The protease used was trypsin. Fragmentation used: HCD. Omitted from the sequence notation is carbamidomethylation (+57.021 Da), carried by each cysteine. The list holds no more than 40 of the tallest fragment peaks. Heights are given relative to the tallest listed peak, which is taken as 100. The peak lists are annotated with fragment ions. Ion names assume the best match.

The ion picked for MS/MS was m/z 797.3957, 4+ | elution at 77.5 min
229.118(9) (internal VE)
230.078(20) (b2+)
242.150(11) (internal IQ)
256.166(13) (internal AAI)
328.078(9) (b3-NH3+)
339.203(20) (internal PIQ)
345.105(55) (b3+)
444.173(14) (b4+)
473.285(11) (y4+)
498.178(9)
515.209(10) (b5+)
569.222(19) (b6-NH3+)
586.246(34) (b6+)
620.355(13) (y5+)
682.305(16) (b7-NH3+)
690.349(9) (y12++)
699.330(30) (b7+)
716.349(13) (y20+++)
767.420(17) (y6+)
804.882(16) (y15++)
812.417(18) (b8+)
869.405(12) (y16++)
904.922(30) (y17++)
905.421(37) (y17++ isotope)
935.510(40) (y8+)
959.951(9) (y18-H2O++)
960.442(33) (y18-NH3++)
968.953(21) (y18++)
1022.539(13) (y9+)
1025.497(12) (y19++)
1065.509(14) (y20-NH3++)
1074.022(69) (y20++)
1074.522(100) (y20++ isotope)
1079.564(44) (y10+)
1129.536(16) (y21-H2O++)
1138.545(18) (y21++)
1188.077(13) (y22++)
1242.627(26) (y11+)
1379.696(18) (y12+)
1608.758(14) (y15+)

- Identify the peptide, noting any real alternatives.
  1) DNDVAAIIVEPIQAEGGDHYGSPAFFQGLR (0.98)

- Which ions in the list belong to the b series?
  b2, b3, b4, b5, b6, b7 and b8.

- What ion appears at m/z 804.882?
  m/z 804.882 is labelled y15++, which refers to the last 15 residues (GGDHYGSPAFFQGLR), charge 2+.